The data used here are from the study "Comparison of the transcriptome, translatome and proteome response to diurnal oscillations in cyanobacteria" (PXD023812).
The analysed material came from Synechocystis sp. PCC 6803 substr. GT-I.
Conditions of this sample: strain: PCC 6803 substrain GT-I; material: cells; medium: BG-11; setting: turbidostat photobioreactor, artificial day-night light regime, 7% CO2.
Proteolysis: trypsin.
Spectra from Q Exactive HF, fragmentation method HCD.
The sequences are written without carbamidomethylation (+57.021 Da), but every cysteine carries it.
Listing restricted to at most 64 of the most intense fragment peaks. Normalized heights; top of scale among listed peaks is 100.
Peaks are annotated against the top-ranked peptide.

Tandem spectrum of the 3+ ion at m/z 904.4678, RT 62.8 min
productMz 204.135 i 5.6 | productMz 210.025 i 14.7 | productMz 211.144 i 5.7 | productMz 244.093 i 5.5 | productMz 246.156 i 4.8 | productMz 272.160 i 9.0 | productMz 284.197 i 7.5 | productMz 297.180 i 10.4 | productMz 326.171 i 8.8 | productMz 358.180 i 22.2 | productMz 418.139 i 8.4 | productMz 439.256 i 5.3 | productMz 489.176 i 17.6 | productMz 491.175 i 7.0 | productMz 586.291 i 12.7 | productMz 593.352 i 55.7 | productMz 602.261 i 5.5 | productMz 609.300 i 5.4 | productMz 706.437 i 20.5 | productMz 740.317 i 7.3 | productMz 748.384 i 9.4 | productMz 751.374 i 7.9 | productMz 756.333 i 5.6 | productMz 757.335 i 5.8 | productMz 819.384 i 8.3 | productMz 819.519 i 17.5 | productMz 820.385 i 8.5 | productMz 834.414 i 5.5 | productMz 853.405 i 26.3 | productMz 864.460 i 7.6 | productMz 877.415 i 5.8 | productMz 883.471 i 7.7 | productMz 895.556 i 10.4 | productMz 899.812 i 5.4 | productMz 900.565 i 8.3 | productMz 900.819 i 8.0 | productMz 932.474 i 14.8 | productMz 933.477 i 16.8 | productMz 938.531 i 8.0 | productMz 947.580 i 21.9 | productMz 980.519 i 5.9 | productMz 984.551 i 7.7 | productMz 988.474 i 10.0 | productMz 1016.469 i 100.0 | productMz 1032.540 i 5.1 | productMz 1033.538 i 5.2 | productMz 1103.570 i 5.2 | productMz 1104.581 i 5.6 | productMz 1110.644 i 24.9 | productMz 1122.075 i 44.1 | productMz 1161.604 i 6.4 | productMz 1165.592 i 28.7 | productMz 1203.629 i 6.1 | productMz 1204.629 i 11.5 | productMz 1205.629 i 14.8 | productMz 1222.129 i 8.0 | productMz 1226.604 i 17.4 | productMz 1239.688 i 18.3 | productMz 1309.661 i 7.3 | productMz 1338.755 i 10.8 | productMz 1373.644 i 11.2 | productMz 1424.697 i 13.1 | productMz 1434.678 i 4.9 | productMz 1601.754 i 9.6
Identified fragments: PL internal (211.144), y2 (246.156), y5²⁺ (297.180), PLM(+15.99) internal (358.180), PLM(+15.99)VE internal (586.291), y5 (593.352), y6 (706.437), b6 (740.317), y7 (819.519), b7 (853.405), y8 (947.580), a8 (988.474), b8 (1016.469), y9 (1110.644), b10 (1226.604), y10 (1239.688), y11 (1338.755), b11 (1373.644), b13 (1601.754)
Possible peptides:
- (-17.03)-QVREDELYPLM(+15.99)VEYQLLPHLAR (high)
Theoretical neutral mass: 2710.3789 Da
Cleavages seen: 12 of 21
Species: Synechocystis sp.
Neutral mass: 2710.382 Da
Order not fixed by the main ion series: Q1-E6, P9-L10, P18-L20, A21-R22